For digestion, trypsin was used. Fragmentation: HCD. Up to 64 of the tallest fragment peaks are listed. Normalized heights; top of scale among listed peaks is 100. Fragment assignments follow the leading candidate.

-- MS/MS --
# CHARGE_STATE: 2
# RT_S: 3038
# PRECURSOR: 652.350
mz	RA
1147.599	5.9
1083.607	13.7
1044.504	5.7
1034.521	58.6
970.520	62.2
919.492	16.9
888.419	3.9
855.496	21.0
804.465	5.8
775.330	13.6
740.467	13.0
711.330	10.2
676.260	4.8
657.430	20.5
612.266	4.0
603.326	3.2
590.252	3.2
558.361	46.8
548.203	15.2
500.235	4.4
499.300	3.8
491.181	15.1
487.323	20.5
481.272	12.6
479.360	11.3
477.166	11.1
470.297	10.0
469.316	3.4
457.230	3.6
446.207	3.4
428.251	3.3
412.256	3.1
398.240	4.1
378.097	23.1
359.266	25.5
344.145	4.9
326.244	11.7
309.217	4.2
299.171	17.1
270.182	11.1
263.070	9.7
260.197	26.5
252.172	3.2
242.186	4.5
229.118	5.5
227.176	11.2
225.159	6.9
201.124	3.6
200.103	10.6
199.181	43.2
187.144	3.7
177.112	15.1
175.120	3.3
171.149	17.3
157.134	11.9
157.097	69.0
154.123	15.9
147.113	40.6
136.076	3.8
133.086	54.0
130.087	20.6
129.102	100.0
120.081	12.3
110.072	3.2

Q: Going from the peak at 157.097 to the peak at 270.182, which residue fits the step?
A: Difference 113.085, in line with leucine or isoleucine (L/I) (residue mass 113.084).

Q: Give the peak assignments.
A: y1 +K (147.113); y2 +L (260.197); y3 +V (359.266); y4 +Q (487.323); y5 +A (558.361); y6 +V (657.430); y7 +M[+15.9949] (804.465); y8 +D (919.492); y9 +D (1034.521); y10 +I (1147.599); b1 +[+43.0058]-L (157.097); b2 +I (270.182); b4 +DD (500.235); b9 (1044.504); y1-NH3 (130.087); y4-H2O (469.316); y4-NH3 (470.297); y7-CH4SO (740.467); y8-CH4SO (855.496); y9-CH4SO (970.520); y10-CH4SO (1083.607); b2-H2O (252.172); a1 (129.102); a2 (242.186); internal AQ (200.103); internal ID-CO (201.124); internal ID (229.118); internal DM[+15.9949] (263.070); internal VAQ (299.171); internal IDD (344.145); internal DDM[+15.9949] (378.097); internal VAQV (398.240); internal AQVL (412.256); internal M[+15.9949]VAQ (446.207); internal DDM[+15.9949]V (477.166); internal IDDM[+15.9949] (491.181)

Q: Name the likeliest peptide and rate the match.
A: [+43.0058]-LIDDM[+15.9949]VAQVLK [90%]

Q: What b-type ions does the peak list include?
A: b1, b2, b4 and b9.

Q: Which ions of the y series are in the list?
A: y1, y2, y3, y4, y5, y6, y7, y8, y9 and y10.

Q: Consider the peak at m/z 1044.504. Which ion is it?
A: m/z 1044.504 is due to b9, that is, the first 9 residues (LIDDMVAQV), charge 1+.